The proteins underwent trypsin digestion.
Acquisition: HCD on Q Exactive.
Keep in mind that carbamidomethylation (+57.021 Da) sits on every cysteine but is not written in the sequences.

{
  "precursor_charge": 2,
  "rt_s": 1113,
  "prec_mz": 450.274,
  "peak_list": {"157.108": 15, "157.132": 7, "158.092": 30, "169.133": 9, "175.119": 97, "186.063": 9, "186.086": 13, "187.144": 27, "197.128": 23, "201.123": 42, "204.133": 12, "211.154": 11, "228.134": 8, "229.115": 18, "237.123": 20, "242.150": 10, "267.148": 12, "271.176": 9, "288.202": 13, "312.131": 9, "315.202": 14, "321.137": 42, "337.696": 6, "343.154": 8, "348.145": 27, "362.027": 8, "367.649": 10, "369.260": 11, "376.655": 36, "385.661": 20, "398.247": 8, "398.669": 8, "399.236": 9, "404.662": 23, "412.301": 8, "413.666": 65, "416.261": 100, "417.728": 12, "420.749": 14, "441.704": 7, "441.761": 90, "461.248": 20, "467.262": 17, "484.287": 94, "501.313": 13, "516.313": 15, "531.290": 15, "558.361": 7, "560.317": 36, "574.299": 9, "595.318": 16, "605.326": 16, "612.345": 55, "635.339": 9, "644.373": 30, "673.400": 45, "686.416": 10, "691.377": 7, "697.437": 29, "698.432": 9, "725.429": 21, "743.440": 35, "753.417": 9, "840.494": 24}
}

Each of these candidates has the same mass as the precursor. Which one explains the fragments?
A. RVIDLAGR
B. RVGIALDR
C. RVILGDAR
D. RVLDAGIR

Option D, RVLDAGIR. A count of matched b and y ions gives 8 for A, 4 for B, 6 for C and 10 for D.

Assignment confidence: high
What each peak is: {"157.11": "y1-H2O", "158.09": "y1-NH3", "175.12": "y1", "242.15": "int. AGI", "271.18": "y2-NH3", "288.20": "y2", "369.26": "b3", "399.24": "y4-NH3", "416.26": "y4", "441.76": "precursor-NH3++", "467.26": "b4-NH3", "484.29": "b4", "531.29": "y5", "595.32": "b6-NH3", "612.35": "b6", "644.37": "y6", "697.44": "a7", "725.43": "b7", "743.44": "y7"}